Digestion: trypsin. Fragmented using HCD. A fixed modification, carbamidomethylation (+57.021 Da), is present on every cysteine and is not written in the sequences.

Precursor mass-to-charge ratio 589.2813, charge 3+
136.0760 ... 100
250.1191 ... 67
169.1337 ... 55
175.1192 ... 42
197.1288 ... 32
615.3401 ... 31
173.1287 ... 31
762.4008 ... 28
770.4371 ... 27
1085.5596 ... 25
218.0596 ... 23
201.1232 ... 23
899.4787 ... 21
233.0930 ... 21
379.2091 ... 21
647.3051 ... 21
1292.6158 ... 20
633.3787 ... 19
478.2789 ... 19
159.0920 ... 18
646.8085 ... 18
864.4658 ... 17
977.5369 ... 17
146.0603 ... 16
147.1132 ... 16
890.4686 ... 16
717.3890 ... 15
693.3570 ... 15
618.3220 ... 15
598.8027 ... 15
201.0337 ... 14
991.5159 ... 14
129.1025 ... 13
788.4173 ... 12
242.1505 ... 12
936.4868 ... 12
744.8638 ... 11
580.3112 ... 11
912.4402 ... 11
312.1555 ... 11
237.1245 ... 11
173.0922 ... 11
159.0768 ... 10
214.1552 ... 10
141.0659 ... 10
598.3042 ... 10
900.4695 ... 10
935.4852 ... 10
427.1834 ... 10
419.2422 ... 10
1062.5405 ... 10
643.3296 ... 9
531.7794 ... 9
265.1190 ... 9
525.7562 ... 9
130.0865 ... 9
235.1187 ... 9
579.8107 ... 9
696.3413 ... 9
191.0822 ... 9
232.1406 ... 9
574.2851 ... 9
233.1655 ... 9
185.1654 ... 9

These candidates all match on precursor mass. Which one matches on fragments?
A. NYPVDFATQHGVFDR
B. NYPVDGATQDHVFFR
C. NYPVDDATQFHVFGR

Answer C: NYPVDDATQFHVFGR. b and y ion matches: 5 for A, 5 for B and 14 for C.

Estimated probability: 0.99
Fragment assignments: 136.0760 [Imm-Y], 175.1192 [y1], 232.1406 [y2], 250.1191 [a2], 312.1555 [internal PVD], 379.2091 [y3], 427.1834 [internal PVDD], 478.2789 [y4], 531.7794 [y9^2+], 598.3042 [y5-17], 615.3401 [y5], 646.8085 [y11^2+], 647.3051 [y11^2+ isotope], 696.3413 [y12^2+], 744.8638 [y13^2+], 762.4008 [y6], 890.4686 [y7], 991.5159 [y8], 1062.5405 [y9], 1292.6158 [y11]